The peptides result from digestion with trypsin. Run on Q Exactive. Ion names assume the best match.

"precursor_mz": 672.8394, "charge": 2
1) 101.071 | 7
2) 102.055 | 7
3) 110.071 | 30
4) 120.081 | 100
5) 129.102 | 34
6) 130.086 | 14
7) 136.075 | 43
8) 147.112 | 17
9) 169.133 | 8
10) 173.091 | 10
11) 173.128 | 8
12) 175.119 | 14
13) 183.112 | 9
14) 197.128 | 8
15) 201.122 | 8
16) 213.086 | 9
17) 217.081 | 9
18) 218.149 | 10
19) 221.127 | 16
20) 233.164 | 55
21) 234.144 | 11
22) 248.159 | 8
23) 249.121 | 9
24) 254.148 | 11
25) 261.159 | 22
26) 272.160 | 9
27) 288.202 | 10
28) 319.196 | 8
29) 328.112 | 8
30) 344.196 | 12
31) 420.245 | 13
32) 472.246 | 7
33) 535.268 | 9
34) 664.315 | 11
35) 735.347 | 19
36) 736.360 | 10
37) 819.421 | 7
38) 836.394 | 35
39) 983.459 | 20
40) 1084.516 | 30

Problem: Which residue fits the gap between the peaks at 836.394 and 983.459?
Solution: They sit 147.065 apart, and that matches phenylalanine (F) (residue mass 147.068).

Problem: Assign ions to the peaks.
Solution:
147.112: y(1) +K
248.159: y(2) +T
319.196: y(3) +A
420.245: y(4) +T
535.268: y(5) +D
664.315: y(6) +E
735.347: y(7) +A
836.394: y(8) +T
983.459: y(9) +F
1084.516: y(10) +T
261.159: b(2) +FL
129.102: y(1)-18
130.086: y(1)-17
344.196: b(3)-18
233.164: a(2)
173.091: internal-TA
217.081: internal-DT
221.127: internal-TF-28
249.121: internal-TF
102.055: imm. E
120.081: imm. F

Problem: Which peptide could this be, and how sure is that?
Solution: FLTFTAEDTATK
Estimated confidence: near certain